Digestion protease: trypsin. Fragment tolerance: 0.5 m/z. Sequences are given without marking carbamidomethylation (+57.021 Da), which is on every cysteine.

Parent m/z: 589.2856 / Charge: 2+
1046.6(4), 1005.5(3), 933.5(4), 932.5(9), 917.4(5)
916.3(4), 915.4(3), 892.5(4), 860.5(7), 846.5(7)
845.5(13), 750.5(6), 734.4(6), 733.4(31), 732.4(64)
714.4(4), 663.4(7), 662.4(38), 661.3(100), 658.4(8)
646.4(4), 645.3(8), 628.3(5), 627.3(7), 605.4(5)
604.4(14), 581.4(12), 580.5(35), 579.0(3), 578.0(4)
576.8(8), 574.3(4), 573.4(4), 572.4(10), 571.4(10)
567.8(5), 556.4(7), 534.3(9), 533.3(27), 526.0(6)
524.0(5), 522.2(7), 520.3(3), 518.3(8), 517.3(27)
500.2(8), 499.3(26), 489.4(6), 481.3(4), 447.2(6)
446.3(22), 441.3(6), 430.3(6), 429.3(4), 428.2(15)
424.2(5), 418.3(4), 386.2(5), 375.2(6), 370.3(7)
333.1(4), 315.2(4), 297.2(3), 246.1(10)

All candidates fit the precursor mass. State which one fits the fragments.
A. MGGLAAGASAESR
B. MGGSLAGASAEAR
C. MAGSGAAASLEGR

B, sequence MGGSLAGASAEAR.

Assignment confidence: 0.99
Annotated peaks: y7 (661.3), y8 (732.4), y7 M+1 (662.4), p-H2O 2+ (580.5), y8 M+1 (733.4), b6 (517.3), y5 (533.3), b6-H2O (499.3), b5 or y4 (446.3), b5-H2O or y4-H2O (428.2), y6 (604.4), y9 (845.5), b3 or y2 (246.1), y5 M+1 (534.3), y10 (932.5), b6-H2O M+1 (500.2), b6 M+1 (518.3), b8 (645.3), b8-H2O (627.3), b7-H2O (556.4), y9 M+1 (846.5), y3 (375.2), y6 M+1 (605.4), a5 (418.3), b4-H2O (315.2), b7 (574.3), y12 (1046.6), b4 (333.1), b8 M+1 (646.4), y10 M+1 (933.5)